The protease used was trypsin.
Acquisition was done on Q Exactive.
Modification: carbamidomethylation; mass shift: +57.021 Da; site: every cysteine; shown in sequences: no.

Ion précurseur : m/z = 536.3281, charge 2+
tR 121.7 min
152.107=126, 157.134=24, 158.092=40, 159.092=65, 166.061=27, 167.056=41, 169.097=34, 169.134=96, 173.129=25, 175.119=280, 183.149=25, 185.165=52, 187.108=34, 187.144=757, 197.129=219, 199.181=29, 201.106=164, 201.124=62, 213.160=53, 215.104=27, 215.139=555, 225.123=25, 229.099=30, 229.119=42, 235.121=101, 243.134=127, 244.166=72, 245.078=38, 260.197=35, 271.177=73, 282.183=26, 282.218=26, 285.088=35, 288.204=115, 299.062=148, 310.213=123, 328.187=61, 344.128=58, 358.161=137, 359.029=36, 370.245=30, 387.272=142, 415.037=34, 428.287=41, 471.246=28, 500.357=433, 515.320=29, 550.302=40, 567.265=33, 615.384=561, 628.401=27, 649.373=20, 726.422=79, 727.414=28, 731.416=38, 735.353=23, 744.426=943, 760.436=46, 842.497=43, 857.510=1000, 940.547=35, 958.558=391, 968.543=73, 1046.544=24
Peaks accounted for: y1-NH3+ (158.092) | y1+ (175.119) | int. LV-CO (185.165) | a2+ (187.144) | b2-H2O+ (197.129) | int. DL-CO (201.124) | int. LV (213.160) | b2+ (215.139) | int. IE-H2O (225.123) | int. DL (229.119) | int. IE (243.134) | int. ED (245.078) | y2-NH3+ (271.177) | y2+ (288.204) | b3-H2O+ (310.213) | int. DLV (328.187) | int. IED (358.161) | y3-NH3+ (370.245) | y3+ (387.272) | int. IEDL (471.246) | y4+ (500.357) | y5+ (615.384) | y6-H2O+ (726.422) | y6+ (744.426) | y7+ (857.510) | y8-H2O+ (940.547) | y8+ (958.558)
Possible sequences:
1. LTIEDLVLR [high, 99%]
PTMs: none
Calculated monoisotopic mass: 1070.6336 Da